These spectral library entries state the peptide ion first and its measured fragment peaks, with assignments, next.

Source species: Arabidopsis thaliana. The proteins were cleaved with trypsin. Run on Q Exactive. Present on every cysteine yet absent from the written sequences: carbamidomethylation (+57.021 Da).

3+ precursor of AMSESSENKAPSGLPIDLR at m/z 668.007
120.0820:121
127.0880:813
129.1030:180
130.0870:37
136.0760:97
141.1030:35 [internal-AP-CO]
147.1140:44
169.0990:30 [internal-AP]
175.0910:544 [a2]
175.1200:193 [y1]
183.1500:70
189.0880:77 [internal-SE-CO]
199.0730:31 [internal-SE-H2O]
203.0860:318 [b2]
217.0830:152 [internal-SE]
224.1050:39 [internal-PSG-H2O]
226.1200:70
233.1290:63
242.1140:74 [internal-PSG]
243.1470:114 [internal-NK]
272.1070:34 [b3-H2O]
288.2050:999 [y2]
290.1180:72 [b3]
297.1220:33
297.1570:71
307.1880:203 [y5²⁺]
315.1310:34
326.1720:72 [internal-PID]
327.2040:97
355.2000:42 [internal-PSGL]
403.2340:65 [y3]
428.2160:89
484.2860:33 [y9²⁺]
516.3160:41 [y4]
530.2570:43
533.2600:41
534.2520:105
613.3710:852 [y5]
617.2930:136
626.3110:237
648.2960:108
685.3550:68
707.8410:33
726.4520:33 [y6]
761.3790:79
762.3440:78
783.4780:163 [y7]
784.4650:82
792.4160:85 [y15²⁺]
815.3600:70
816.3520:40
833.3640:158
864.4280:73
870.5090:206 [y8]
898.4410:42
900.4740:131 [y17²⁺]
914.4700:74
949.5470:41 [y9-H2O]
955.4680:98
967.5620:979 [y9]
1017.4360:31 [b10-H2O]
1035.4399:107 [b10]
1038.6040:290 [y10]
1166.6880:30 [y11]
Conf.: 0.99

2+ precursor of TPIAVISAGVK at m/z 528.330
120.0820:623
127.0870:68
129.1030:329 [y1-H2O]
130.0660:67
130.0870:187 [y1-NH3]
136.0770:230
141.1040:66
143.1180:100
146.0610:169
147.1140:353 [y1]
155.0820:107
157.1350:67 [internal-IA-CO]
171.1140:359 [a2]
173.1290:62 [internal-IS-CO]
174.0560:557
175.1200:202
181.0980:154 [b2-H2O]
183.1500:406 [internal-PI-CO]
185.0570:77
185.1290:104 [internal-IA]
199.1090:251 [b2]
200.1410:135
201.1250:82 [internal-IS]
209.0930:147
211.1450:175 [internal-PI]
219.1140:100
223.1570:84
246.1820:120 [y2]
251.1510:104
255.1470:66
258.1450:108
275.1730:68
278.1160:78
282.1820:126 [internal-PIA]
284.1990:62 [a3]
288.2050:289
290.1510:92
294.1820:71 [b3-H2O]
303.2060:115 [y3]
306.1100:281
312.1940:126 [b3]
332.2000:79
346.2120:98
361.1880:63
374.2430:114 [y4]
383.2290:121 [b4]
417.2480:91
419.1950:70
461.2750:228 [y5]
464.2950:103 [b5-H2O]
477.8070:115 [y10²⁺]
499.2880:72
502.3020:68
564.3190:130
574.3600:319 [y6]
577.3770:87 [b6-H2O]
615.3910:67
635.3550:217
673.4290:370 [y7]
744.4670:999 [y8]
748.4380:152
826.4030:76
852.4270:59
857.5500:371 [y9]
Conf.: 0.99

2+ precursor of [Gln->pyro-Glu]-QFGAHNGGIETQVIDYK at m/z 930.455
120.0820:119 [immonium F]
129.1030:335 [y1-H2O]
130.0870:191 [y1-NH3]
136.0760:310 [immonium Y]
147.1140:330 [y1]
155.0820:76
175.1200:103
201.1240:66 [internal-ID-CO]
228.1360:77 [internal-QV]
229.1200:73 [internal-ID]
230.1150:122 [internal-TQ]
252.1100:65 [internal-HN]
292.1670:72 [y2-H2O]
310.1780:999 [y2]
355.1980:71
425.2050:491 [y3]
496.2350:321 [a5]
524.2280:353 [b5]
538.2900:280 [y4]
541.2600:67
603.2760:71 [b12-H2O²⁺]
610.2750:91 [a6]
613.2960:73
637.3650:161 [y5]
638.2680:344 [b6]
695.2970:138 [b7]
709.3290:40
737.3730:115 [y13²⁺]
752.3170:237 [b8]
780.3690:98
837.4050:131 [a9]
838.3910:89
865.3980:285 [b9]
866.4190:163 [y16-NH3²⁺]
867.4610:78
911.4070:70
921.4520:73 [prec-H2O²⁺]
921.9370:167 [prec-NH3²⁺]
977.4360:78
982.4450:96
993.5080:78
994.4450:345 [b10]
995.4640:197
996.4800:43
1064.5389:110
1069.4821:227
1077.4720:128 [b11-H2O]
1095.4830:120 [b11]
1165.6050:90 [y10]
1205.5450:141 [b12-H2O]
1213.6010:41
1222.6331:216 [y11]
1223.5630:392 [b12]
1255.5601:193
1304.6210:70 [b13-H2O]
1305.5920:69 [b13-NH3]
1322.6130:269 [b13]
1336.6801:198 [y12]
1337.6650:125
1402.6379:159
1435.7020:139 [b14]
1533.6830:75 [b15-NH3]
1550.7300:265 [b15]
1552.7130:74
Conf.: 0.99

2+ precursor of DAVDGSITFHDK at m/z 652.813
129.1030:111 [y1-H2O]
141.0660:42
143.1190:46
159.0770:601 [a2]
187.0720:999 [b2]
187.1070:41 [internal-VD-CO]
215.1040:54 [internal-VD]
240.1350:36
241.1200:40
253.0950:156 [internal-HD]
258.1470:61 [a3]
260.0900:40 [internal-DGS]
262.1410:140 [y2]
285.1370:37 [internal-FH]
286.1410:140 [b3]
346.5370:34
355.1620:47
381.1900:38 [y3-H2O]
399.2000:464 [y3]
510.2420:58 [y9²⁺]
537.2940:51
546.2710:215 [y4]
615.3270:40
629.3140:37 [y5-H2O]
647.3230:392 [y5]
758.3460:121
760.4000:184 [y6]
847.4310:140 [y7]
848.4230:40
873.3880:59
904.4560:604 [y8]
1001.4660:171 [y9-H2O]
1019.4870:977 [y9]
1118.5470:144 [y10]
Conf.: 0.99

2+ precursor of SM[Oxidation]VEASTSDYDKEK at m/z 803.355
129.1030:362 [y1-H2O]
136.0400:101
143.0830:97
147.1140:178 [y1]
154.0510:421
171.0770:139 [b2-CH4SO]
175.1200:55
218.0490:155
226.1190:50
229.1190:97 [internal-VE]
235.0760:999 [b2]
240.1360:93
244.1300:56 [internal-DK]
257.1420:106
258.1460:116 [y2-H2O]
261.1570:301
270.1460:113 [b3-CH4SO]
276.1570:141 [y2]
282.1460:55
285.1360:369
334.1450:310 [b3]
351.1680:136
352.1710:151
359.2650:54
362.2050:292
369.1780:115
380.2090:295
387.1870:53 [internal-VEAS]
398.2200:134
404.2540:198 [y3]
422.2070:164
423.2080:213
434.2450:50
440.2190:50
445.1720:103
458.2390:97
463.1900:131 [b4]
518.2860:407
521.2780:58
524.2570:176
527.2710:232
528.2650:52
542.2690:109
544.2400:51
656.3060:246
665.3500:137
674.3180:109
675.3280:115
682.3420:151 [y5]
686.3180:57 [y12²⁺]
767.3830:54
771.3580:218 [prec-CH4SO²⁺]
775.3650:56
784.4090:483
785.3990:300
884.4050:173 [y7]
985.4540:191 [y8]
1072.4840:441 [y9]
1125.5129:57 [y10-H2O]
1126.4880:101 [y10-NH3]
1143.5240:570 [y10]
1254.5500:131 [y11-H2O]
1272.5670:410 [y11]
1371.6390:380 [y12]
Conf.: 0.99

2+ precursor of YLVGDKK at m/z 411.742
120.0820:99
128.1080:26
129.1030:480 [y1-H2O]
130.0870:85 [y1-NH3]
136.0760:999 [immonium Y]
147.1130:106 [y1]
155.1190:20
157.1340:20
173.1290:440
175.1190:31
185.0920:16
185.1660:51
201.1250:68
219.1500:22
226.1190:99
235.0760:62
237.1240:16
244.1300:86 [internal-DK]
249.1610:647 [a2]
257.1980:28 [y2-H2O]
258.1470:24
261.1570:16
272.1250:25 [internal-VGD]
275.2090:235 [y2]
276.1570:32
277.1550:184 [b2]
283.1400:56
301.1520:53 [internal-GDK]
389.2400:31
390.2380:29 [y3]
400.2220:30 [internal-VGDK]
418.2290:20
429.2500:18 [y4-H2O]
447.2590:150 [y4]
458.2400:26
469.2490:17
528.3140:27 [y5-H2O]
546.3270:486 [y5]
559.3120:197
576.2630:21
583.2780:22
623.3080:208
658.3760:21
659.4120:139 [y6]
696.3640:22
722.3710:16
Conf.: 0.99